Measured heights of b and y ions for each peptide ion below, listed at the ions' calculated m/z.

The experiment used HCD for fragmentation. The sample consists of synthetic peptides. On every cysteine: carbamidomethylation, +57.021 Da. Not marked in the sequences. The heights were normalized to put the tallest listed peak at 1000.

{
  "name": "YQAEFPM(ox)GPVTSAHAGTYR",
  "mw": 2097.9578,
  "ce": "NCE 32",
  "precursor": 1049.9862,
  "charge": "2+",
  "mz_array": [175.119,292.129,363.166,492.209,496.251,567.289,608.807,682.325,704.347,730.851,775.385,804.385,862.417,904.425,963.464,1159.585,1216.607,1363.642,1460.695,1607.763],
  "intensity_array": [251,1000,517,393,186,317,175,121,200,906,179,463,233,222,436,447,828,118,876,175],
  "ann": ["y(1)","b(2)","b(3)","b(4)","y(4)","y(5)","y(12) 2+","y(13) 2+","y(6)","y(14) 2+","y(7)","y(15) 2+","y(8)","y(17) 2+","y(9)","y(11)","y(12)","y(13)","y(14)","y(15)"]
}

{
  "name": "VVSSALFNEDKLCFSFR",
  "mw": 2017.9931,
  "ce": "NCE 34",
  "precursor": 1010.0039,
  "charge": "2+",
  "mz_array": [175.119,199.144,286.176,322.187,373.208,409.219,444.245,556.288,557.329,658.309,716.318,731.843,788.385,823.903,829.403,867.419,910.935,957.497,960.470,1072.524,1201.567,1315.610,1462.678,1575.762,1646.800,1733.832,1820.864],
  "intensity_array": [285,466,116,82,50,201,237,214,85,136,413,232,209,75,418,86,286,631,62,424,387,861,1000,430,163,50,162],
  "ann": ["y(1)","b(2)","b(3)","y(2)","b(4)","y(3)","b(5)","y(4)","b(6)","y(10) 2+","y(5)","y(11) 2+","y(12) 2+","y(13) 2+","y(6)","y(14) 2+","y(15) 2+","y(7)","y(16) 2+","y(8)","y(9)","y(10)","y(11)","y(12)","y(13)","y(14)","y(15)"]
}

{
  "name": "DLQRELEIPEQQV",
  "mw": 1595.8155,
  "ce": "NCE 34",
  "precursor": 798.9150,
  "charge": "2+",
  "mz_array": [118.086,229.118,246.145,357.177,374.203,442.727,503.246,513.278,547.796,600.299,642.321,713.383,740.376,755.405,884.447,997.531,1094.584,1223.627,1240.653,1351.685],
  "intensity_array": [20,146,99,124,83,12,15,30,5,518,43,45,12,65,1000,716,9,90,11,57],
  "ann": ["y(1)","b(2)","y(2)","b(3)","y(3)","b(7) 2+","y(4)","b(4)","b(9) 2+","y(5)","b(5)","y(6)","b(12) 2+","b(6)","b(7)","b(8)","b(9)","b(10)","y(10)","b(11)"]
}

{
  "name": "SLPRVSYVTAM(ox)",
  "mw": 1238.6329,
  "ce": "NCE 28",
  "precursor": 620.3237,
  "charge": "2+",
  "mz_array": [166.053,201.123,237.090,338.138,437.206,520.266,640.378,803.441,902.509,1003.557,1039.524,1074.594],
  "intensity_array": [1000,164,479,221,40,30,51,187,386,326,139,323],
  "ann": ["y(1)","b(2)","y(2)","y(3)","y(4)","y(9) 2+","b(6)","b(7)","b(8)","b(9)","y(9)","b(10)"]
}

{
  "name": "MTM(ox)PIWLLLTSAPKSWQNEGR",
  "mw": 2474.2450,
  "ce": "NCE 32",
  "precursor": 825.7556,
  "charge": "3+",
  "mz_array": [175.119,232.140,233.095,380.131,551.275,630.310,680.834,737.376,793.918,850.460,876.396,943.500,1048.568,1101.544,1122.086,1122.563,1172.581,1172.609,1259.613,1360.660,1473.745],
  "intensity_array": [89,106,257,319,120,146,221,191,269,325,120,524,1000,633,150,175,188,188,265,246,146],
  "ann": ["y(1)","y(2)","b(2)","b(3)","y(9) 2+","y(11) 2+","y(12) 2+","y(13) 2+","y(14) 2+","y(15) 2+","y(7)","y(16) 2+","y(18) 2+","y(9)","y(19) 2+","b(19) 2+","y(10)","y(20) 2+","y(11)","y(12)","y(13)"]
}

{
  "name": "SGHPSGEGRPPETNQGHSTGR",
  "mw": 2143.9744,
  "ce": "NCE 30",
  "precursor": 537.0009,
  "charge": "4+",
  "mz_array": [279.143,282.120,333.188,371.683,420.220,498.578,557.279,560.600,575.928,589.610,614.300,621.961,640.803,686.655,840.396,883.912],
  "intensity_array": [42,343,32,31,108,47,48,36,34,78,38,1000,70,29,91,171],
  "ann": ["y(5) 2+","b(3)","y(3)","y(7) 2+","y(4)","y(14) 3+","y(5)","y(16) 3+","b(17) 3+","y(17) 3+","y(6)","y(18) 3+","y(12) 2+","y(20) 3+","y(16) 2+","y(17) 2+"]
}

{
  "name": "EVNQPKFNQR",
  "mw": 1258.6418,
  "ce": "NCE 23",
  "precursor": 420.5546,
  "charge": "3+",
  "mz_array": [175.119,303.178,346.696,395.222,417.220,459.251,516.273,564.289,565.807,789.437],
  "intensity_array": [62,29,53,1000,110,64,520,154,61,63],
  "ann": ["y(1)","y(2)","y(5) 2+","y(6) 2+","y(3)","y(7) 2+","y(8) 2+","y(4)","y(9) 2+","y(6)"]
}